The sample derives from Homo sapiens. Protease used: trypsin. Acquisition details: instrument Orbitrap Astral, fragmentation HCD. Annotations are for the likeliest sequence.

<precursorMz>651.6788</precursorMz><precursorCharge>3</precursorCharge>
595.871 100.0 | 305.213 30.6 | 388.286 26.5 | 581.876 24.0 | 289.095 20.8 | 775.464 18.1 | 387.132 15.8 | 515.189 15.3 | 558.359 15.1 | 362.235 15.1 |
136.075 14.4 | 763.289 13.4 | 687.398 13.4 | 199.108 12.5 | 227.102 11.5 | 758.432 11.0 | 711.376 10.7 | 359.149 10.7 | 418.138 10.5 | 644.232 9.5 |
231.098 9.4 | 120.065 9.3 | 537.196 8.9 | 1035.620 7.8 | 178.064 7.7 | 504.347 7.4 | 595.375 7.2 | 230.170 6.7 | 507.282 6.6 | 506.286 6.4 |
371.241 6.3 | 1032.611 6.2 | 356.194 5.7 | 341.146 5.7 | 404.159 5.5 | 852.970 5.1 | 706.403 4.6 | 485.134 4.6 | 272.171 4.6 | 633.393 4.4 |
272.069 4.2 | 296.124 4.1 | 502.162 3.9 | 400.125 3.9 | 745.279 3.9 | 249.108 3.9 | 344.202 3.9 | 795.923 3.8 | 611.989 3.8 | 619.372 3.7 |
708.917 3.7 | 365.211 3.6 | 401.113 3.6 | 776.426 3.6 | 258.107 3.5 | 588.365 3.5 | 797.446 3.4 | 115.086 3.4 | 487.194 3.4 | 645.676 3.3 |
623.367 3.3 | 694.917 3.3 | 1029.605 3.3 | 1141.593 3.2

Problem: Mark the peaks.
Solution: 120.065 [y1 +T]; 249.108 [y2 +E]; 537.196 [y4 +C[Carbamidomethyl]Q]; 763.289 [y6 +PE]; 362.235 [b1 +[TMTpro]-G]; 558.359 [b3 +PV]; 687.398 [b4 +E]; 758.432 [b5 +A]; 595.871 [b6^2 +K[TMTpro]]; 708.917 [b8^2 +PE]; 852.970 [b10^2 +C[Carbamidomethyl]Q]; 231.098 [y2-18]; 745.279 [y6-18]; 645.676 [p-18^3]; 387.132 [internal PEC[Carbamidomethyl]]; 400.125 [internal EC[Carbamidomethyl]Q-18]; 418.138 [internal EC[Carbamidomethyl]Q]; 515.189 [internal PEC[Carbamidomethyl]Q]; 644.232 [internal PEC[Carbamidomethyl]QE]; 305.213 [whole tag]

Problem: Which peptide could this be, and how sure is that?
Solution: [TMTpro]-GPVEAK[TMTpro]PEC[Carbamidomethyl]QET (secure, 99%)

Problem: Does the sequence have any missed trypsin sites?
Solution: There are none.